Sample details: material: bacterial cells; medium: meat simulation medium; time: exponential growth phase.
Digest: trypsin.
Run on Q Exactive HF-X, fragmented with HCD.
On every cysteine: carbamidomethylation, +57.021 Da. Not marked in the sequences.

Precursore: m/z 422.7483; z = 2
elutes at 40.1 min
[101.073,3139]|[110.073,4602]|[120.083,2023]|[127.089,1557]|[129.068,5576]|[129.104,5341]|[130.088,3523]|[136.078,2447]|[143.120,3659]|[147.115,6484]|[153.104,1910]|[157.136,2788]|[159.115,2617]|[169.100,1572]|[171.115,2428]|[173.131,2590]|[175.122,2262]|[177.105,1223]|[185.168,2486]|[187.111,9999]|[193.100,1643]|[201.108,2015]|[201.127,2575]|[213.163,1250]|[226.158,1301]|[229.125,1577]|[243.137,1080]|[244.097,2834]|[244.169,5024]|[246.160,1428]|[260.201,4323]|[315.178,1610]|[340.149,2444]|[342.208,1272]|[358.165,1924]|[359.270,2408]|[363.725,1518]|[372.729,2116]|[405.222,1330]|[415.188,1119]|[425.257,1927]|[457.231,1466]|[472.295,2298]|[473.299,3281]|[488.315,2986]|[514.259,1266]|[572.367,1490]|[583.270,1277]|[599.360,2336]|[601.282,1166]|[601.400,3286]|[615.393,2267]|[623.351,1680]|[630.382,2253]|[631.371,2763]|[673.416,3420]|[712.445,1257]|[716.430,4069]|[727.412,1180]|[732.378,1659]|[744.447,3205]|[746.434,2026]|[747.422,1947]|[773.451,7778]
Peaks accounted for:
a2	101.07
b2	129.07
y1-H2O	129.10
y1-NH3	130.09
y1	147.12
b3	244.10
y2	260.20
int(LEV)	342.21
int(DLE)	358.17
y3	359.27
int(GDLE)	415.19
y4	488.32
y5	601.40
y6	716.43
y7	773.45
Best candidate: AGDLEVLK
Certainty: 99%
Could also be: none
Molecular formula: C37H65N9O13
Calculated monoisotopic mass: 843.4702 Da
Mass error: +14.0 ppm
Backbone bonds with an ion: 7 of 7
Stretches of unproven order: none